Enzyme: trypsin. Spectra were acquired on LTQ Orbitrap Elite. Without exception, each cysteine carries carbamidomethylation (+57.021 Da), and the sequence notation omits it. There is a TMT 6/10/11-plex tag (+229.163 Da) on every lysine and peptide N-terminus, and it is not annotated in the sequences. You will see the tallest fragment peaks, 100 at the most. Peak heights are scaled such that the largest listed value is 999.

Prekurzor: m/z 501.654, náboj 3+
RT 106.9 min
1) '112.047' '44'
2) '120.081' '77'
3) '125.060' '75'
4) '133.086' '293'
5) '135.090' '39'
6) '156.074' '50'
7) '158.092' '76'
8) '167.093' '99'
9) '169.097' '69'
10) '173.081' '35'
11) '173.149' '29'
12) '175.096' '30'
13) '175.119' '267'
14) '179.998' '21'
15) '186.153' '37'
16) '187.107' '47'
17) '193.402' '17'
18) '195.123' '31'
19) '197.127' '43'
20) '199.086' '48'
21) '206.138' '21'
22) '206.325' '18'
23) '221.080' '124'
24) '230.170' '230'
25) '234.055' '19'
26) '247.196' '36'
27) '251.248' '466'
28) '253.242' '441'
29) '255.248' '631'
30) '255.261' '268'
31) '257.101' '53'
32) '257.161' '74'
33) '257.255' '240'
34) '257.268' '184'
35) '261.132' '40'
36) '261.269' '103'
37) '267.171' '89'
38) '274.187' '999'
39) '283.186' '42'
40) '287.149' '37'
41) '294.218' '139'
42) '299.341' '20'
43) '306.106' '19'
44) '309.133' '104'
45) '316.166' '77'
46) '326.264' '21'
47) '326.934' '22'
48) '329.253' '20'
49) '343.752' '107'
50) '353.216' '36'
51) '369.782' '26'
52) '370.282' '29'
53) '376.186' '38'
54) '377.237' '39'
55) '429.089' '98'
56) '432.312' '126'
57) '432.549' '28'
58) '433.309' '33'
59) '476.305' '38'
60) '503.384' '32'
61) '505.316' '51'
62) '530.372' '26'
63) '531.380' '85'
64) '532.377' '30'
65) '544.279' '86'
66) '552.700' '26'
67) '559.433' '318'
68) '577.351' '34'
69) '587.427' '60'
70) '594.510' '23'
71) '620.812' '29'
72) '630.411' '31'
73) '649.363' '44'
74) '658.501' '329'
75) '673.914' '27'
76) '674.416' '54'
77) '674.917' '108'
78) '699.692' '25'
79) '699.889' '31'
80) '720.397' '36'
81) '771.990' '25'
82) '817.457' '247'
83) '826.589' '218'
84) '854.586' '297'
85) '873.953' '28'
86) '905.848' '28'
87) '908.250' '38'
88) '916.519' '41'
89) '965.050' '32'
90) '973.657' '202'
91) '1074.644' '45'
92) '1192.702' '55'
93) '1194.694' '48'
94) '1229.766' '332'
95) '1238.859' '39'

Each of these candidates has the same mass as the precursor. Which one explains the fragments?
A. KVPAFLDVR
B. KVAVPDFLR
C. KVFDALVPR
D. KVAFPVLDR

Select A (KVPAFLDVR).

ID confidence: high
Labelled peaks:
immonium F: 120.081
y1-17: 158.092
y1: 175.119
cleaved tag: 230.170
y2-17: 257.161
y2: 274.187
b1^2+: 294.218
int(PAF): 316.166
b2^2+: 343.752
int(FLD): 376.186
int(PAFLD): 544.279
a1: 559.433
b1: 587.427
y5: 649.363
a2: 658.501
y6: 720.397
y7: 817.457
a4: 826.589
b4: 854.586
y8: 916.519
b7: 1229.766